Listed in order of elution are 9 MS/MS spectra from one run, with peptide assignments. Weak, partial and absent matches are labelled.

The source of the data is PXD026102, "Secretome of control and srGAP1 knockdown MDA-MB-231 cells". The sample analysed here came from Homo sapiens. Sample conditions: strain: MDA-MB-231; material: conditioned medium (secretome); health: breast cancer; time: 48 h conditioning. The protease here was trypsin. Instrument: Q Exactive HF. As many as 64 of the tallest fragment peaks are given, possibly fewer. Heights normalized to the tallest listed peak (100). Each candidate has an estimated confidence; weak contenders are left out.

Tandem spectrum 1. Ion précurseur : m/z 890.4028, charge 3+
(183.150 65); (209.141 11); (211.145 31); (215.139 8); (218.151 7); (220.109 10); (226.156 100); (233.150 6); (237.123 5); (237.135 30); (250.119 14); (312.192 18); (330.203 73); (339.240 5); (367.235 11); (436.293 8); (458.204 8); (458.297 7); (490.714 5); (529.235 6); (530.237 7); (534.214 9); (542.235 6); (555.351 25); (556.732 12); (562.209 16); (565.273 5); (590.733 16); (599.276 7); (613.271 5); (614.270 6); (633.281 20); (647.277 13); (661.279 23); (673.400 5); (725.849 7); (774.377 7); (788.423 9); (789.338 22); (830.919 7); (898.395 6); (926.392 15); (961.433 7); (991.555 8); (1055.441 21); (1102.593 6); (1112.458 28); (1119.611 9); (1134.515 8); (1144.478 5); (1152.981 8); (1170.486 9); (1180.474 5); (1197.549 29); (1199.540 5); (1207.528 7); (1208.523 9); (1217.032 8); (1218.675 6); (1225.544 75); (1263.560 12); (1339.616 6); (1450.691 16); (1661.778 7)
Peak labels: 209.141 a2, 218.151 y2, 237.135 b2, 590.733 b9^2, 647.277 b10^2, 673.400 y6, 788.423 y7, 1112.458 b18^2, 1134.515 y10, 1144.478 y19-NH3^2, 1152.981 y19^2, 1180.474 b9, 1208.523 y20-NH3^2, 1217.032 y20^2, 1263.560 y11, 1661.778 y15
Top hit: VHKEC[Carbamidomethyl]C[Carbamidomethyl]H[Carbamidomethyl]GDLLEC[Carbamidomethyl]ADDRADLAK
Conf.: 55%
Competing matches: VHKE[Carbamidomethyl]C[Carbamidomethyl]C[Carbamidomethyl]HGDLLEC[Carbamidomethyl]ADDRADLAK (prob. 10%)
The site of the modification is ambiguous.

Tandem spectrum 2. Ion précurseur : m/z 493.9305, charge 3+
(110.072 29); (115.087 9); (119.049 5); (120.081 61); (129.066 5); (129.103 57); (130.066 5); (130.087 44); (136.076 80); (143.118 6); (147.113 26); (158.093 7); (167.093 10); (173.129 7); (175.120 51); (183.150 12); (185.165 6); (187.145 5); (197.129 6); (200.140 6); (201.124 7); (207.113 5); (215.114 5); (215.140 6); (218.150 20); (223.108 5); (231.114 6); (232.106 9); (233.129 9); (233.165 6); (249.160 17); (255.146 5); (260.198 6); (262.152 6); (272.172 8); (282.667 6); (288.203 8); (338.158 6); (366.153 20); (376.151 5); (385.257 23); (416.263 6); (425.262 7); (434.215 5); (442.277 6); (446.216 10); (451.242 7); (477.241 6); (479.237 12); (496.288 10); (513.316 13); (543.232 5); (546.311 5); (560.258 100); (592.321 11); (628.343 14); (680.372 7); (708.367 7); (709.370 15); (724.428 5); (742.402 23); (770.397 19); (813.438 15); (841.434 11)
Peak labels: 110.072 imm(H), 136.076 imm(Y), 158.093 y1-NH3, 175.120 y1, 231.114 b5-H2O^2, 288.203 y2, 338.158 a4, 366.153 b4, 376.151 int PYD, 385.257 y3, 451.242 a5, 479.237 b5, 496.288 y4-NH3, 513.316 y4, 592.321 b6, 628.343 y5
Top hit: [Carbamidomethyl]-GGGHILPYDQPLR
Conf.: 50%
Competing matches: GGGH[Carbamidomethyl]ILPYDQPLR (prob. 25%)
The site of the modification is ambiguous.

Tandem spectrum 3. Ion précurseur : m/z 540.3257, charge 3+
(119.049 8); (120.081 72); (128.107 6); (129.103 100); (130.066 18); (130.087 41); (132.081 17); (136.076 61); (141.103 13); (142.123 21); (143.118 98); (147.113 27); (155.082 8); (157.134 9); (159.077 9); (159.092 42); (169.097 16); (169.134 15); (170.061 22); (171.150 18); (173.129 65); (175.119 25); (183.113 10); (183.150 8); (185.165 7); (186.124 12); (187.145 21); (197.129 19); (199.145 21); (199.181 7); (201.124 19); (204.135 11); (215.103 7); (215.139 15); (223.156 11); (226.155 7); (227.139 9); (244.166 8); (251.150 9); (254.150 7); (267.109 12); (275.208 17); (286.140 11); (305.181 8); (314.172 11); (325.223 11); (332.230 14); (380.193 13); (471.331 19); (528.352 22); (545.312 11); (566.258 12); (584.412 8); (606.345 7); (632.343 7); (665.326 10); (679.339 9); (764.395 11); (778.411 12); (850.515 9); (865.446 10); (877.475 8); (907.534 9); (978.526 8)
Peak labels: 129.103 y1-H2O, 130.087 y1-NH3, 147.113 y1, 187.145 a2, 197.129 b2-H2O, 215.139 b2, 275.208 y2, 471.331 y4, 584.412 y5, 907.534 y7
Top hit: ITVVDALH[Carbamidomethyl]EIPVKK
Conf.: 25%
Competing matches: ITVVDALHE[Carbamidomethyl]IPVKK (prob. 5%); ITVVD[Carbamidomethyl]ALHEIPVKK (prob. 5%)
The site of the modification is ambiguous.

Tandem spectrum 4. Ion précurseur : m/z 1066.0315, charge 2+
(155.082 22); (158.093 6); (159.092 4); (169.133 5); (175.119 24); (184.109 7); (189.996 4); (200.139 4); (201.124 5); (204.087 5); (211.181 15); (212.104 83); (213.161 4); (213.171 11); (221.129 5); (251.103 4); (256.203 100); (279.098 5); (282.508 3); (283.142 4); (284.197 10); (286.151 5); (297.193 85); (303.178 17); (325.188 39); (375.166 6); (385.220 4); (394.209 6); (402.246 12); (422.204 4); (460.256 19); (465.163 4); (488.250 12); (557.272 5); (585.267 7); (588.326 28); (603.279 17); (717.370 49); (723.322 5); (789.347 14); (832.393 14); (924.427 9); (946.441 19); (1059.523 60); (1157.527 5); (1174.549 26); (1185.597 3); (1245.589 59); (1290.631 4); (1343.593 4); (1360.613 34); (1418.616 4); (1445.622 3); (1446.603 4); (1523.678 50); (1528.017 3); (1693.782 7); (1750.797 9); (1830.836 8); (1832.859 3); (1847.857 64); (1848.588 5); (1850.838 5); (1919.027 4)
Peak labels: no assignments
Top hit: no confident match

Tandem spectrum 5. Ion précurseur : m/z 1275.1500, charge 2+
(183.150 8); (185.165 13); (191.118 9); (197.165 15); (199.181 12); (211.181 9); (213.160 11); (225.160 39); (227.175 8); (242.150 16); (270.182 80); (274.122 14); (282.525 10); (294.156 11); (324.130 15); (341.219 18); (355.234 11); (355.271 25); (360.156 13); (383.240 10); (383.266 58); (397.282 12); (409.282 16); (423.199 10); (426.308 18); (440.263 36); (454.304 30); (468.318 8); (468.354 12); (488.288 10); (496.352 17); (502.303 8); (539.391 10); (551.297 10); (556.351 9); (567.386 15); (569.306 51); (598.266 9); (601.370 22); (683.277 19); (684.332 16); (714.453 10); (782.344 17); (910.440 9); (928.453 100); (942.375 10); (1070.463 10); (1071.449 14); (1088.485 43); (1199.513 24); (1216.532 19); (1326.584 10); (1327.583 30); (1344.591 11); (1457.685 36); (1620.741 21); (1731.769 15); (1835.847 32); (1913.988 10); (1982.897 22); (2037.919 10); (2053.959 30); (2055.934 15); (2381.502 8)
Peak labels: 185.165 int LV-CO, 199.181 int LI-CO, 213.160 int LV, 227.175 int LI, 242.150 int LQ, 270.182 b3, 294.156 int H[Carbamidomethyl]V, 324.130 int EH[Carbamidomethyl], 355.271 a4, 360.156 int PFD, 383.266 b4, 397.282 int VLIA, 423.199 int EH[Carbamidomethyl]V, 440.263 y3, 468.354 a5, 496.352 b5, 539.391 a6, 551.297 y4-H2O, 567.386 b6, 569.306 y4, 683.277 int PFDEH[Carbamidomethyl], 684.332 y5, 714.453 b7, 782.344 int PFDEH[Carbamidomethyl]V, 910.440 y7-H2O, 928.453 y7, 1070.463 y8-H2O, 1071.449 y8-NH3, 1088.485 y8, 1199.513 y9-NH3, 1216.532 y9, 1326.584 y10-H2O, 1327.583 y10-NH3, 1344.591 y10, 1457.685 y11, 1620.741 y12, 1731.769 y13-NH3, 1835.847 y14, 1982.897 y15, 2053.959 y16
Top hit: GLVLIAFSQYLQQC[Carbamidomethyl]PFDEH[Carbamidomethyl]VK
Conf.: 60%
Competing matches: GLVLIAFSQYLQQC[Carbamidomethyl]PFDE[Carbamidomethyl]HVK (prob. 10%)
The site of the modification is ambiguous.

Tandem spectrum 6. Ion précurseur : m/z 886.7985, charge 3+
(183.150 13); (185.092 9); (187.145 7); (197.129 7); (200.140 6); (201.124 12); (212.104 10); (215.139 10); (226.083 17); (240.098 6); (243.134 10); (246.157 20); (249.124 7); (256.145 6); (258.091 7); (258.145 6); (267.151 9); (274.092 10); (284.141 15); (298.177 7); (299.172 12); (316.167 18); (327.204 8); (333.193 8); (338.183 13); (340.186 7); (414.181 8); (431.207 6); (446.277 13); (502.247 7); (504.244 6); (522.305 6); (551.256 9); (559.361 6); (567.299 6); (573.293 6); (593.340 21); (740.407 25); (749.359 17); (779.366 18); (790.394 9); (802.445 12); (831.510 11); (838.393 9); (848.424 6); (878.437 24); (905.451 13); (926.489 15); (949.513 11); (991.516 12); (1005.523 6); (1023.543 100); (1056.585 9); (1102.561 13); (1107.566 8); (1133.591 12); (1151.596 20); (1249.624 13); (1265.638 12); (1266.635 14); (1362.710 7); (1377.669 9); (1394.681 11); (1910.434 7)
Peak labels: 187.145 int TI-CO, 197.129 int TI-H2O, 215.139 int TI, 243.134 int IE, 249.124 int FT, 256.145 int PW-CO, 284.141 int PW, 316.167 b2-NH3, 333.193 b2, 338.183 y2, 431.207 int PWF, 446.277 b3, 502.247 int PWFA, 522.305 y4, 559.361 b4, 567.299 b10-H2O^2, 593.340 y5, 740.407 y6, 802.445 b7, 926.489 y7, 949.513 b8, 1023.543 y8, 1133.591 b10-H2O, 1151.596 b10, 1265.638 y10, 1266.635 y10 isotope, 1377.669 y11-NH3, 1394.681 y11
Top hit: [Carbamidomethyl]-FKIIGGEFTTIENQPWFAAIYR
Conf.: 70%

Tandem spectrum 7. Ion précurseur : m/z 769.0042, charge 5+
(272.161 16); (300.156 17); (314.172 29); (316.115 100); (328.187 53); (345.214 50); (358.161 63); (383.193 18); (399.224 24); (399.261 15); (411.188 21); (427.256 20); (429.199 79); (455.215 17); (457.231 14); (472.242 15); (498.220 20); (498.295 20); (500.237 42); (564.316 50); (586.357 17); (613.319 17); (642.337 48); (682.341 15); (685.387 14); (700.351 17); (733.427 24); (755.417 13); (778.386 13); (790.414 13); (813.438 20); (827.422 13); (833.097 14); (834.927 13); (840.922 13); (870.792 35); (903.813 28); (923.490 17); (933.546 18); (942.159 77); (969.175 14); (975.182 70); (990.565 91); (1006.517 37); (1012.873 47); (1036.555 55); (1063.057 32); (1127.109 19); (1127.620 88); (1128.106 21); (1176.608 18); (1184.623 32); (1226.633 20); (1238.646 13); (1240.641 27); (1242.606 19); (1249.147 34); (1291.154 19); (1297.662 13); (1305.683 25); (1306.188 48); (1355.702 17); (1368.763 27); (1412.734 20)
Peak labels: no assignments
Top hit: unknown

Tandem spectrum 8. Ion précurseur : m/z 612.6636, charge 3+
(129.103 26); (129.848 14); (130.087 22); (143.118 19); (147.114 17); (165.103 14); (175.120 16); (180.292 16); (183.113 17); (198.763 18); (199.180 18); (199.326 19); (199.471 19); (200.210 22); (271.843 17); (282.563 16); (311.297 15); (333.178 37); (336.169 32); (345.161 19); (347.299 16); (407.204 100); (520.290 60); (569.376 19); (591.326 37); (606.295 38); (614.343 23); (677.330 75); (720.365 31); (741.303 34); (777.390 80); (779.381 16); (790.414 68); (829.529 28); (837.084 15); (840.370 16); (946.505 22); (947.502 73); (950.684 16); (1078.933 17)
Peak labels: 129.103 y1-H2O, 130.087 y1-NH3, 147.114 y1, 333.178 y3, 336.169 b3, 345.161 int IAC[Carbamidomethyl], 407.204 b4, 520.290 b5, 591.326 b6, 606.295 y5, 677.330 y6, 720.365 b7, 777.390 b8, 790.414 y7, 946.505 y9, 947.502 b10
Top hit: [Formyl]-VAHALAEGLGVIAC[Carbamidomethyl]IGEK
Conf.: 90%

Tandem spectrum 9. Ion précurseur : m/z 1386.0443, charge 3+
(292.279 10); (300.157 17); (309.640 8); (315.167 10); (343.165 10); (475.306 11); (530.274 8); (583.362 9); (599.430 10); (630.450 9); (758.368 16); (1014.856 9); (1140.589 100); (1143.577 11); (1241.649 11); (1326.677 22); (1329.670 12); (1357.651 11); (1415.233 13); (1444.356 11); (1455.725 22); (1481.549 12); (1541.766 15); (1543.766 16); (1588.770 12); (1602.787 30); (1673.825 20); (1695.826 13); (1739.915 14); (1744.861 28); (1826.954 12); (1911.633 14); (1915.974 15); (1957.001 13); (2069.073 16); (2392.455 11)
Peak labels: 300.157 b3, 758.368 y5, 1140.589 y9, 1241.649 b24^2, 1326.677 y11, 1415.233 b27^2, 1455.725 y12, 1541.766 b14, 1602.787 y13, 1673.825 y14, 1739.915 b16, 1744.861 y15, 1826.954 b17, 2069.073 b19
Top hit: IGELLDQASVTREEVVSELGN[Deamidated]GIAAFESVPTAIYC[Carbamidomethyl]FLR picked at isotope +1
Conf.: 80%
Competing matches: IGELLDQASVTREEVVSELGNGIAAFESVPTAIYC[Carbamidomethyl]FLR picked at isotope +2 (prob. 10%)
Deamidation and a 13C precursor both add about 1 Da.